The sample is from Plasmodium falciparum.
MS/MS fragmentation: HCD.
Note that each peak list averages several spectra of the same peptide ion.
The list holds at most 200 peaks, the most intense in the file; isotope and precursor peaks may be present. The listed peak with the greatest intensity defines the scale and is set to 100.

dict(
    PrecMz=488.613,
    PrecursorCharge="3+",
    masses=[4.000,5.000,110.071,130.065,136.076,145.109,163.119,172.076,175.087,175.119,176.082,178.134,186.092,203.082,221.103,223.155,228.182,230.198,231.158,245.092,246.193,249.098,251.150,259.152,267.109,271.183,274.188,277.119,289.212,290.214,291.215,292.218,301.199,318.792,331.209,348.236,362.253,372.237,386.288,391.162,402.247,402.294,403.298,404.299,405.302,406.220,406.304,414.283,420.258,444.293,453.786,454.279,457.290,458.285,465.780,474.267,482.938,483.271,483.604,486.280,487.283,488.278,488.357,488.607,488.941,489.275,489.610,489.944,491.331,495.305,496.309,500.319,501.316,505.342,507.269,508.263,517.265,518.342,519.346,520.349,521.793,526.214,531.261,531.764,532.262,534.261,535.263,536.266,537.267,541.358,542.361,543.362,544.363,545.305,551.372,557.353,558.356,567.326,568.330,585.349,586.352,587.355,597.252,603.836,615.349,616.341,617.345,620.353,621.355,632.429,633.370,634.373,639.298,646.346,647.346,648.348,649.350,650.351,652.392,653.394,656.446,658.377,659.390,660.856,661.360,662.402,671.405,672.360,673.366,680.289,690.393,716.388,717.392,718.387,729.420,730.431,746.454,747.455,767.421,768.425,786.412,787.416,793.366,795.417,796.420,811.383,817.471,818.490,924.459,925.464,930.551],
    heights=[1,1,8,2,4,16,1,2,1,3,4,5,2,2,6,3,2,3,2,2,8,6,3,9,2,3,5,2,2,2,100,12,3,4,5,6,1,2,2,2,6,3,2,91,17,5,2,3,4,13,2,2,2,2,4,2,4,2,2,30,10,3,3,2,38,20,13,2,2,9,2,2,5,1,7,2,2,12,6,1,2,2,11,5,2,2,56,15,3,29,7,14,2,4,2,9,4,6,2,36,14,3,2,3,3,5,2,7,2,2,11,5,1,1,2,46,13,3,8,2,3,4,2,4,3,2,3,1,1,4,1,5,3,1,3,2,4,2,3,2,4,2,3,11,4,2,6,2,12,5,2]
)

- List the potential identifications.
  1. (itraq4)-NFELFQHIK(itraq4) 0.99

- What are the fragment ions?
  {"291.215": "y1", "404.299": "y2", "535.263": "b3", "648.348": "b4", "541.358": "y3", "405.302": "y2 isotope", "145.109": "whole tag", "536.266": "b3 isotope", "649.350": "b4 isotope", "292.218": "y1 isotope", "795.417": "b5", "259.152": "b1", "652.392": "y4-17", "110.071": "immonium H", "542.361": "y3 isotope", "507.269": "a3", "620.353": "a4", "274.188": "y1-17", "406.220": "b2", "482.938": "prec-17^3", "796.420": "b5 isotope", "767.421": "a5", "223.155": "int HI-28", "650.351": "b4 2nd isotope", "537.267": "int FELF", "271.183": "y3^2", "251.150": "int HI", "488.607": "prec^3", "406.304": "y2 2nd isotope", "483.271": "prec-17^3 isotope", "653.394": "y4-17 isotope", "621.355": "a4 isotope", "386.288": "y2-18", "231.158": "a1", "768.425": "a5 isotope", "483.604": "prec-17^3 2nd isotope", "277.119": "int FE"}

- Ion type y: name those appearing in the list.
  y1, y2 and y3.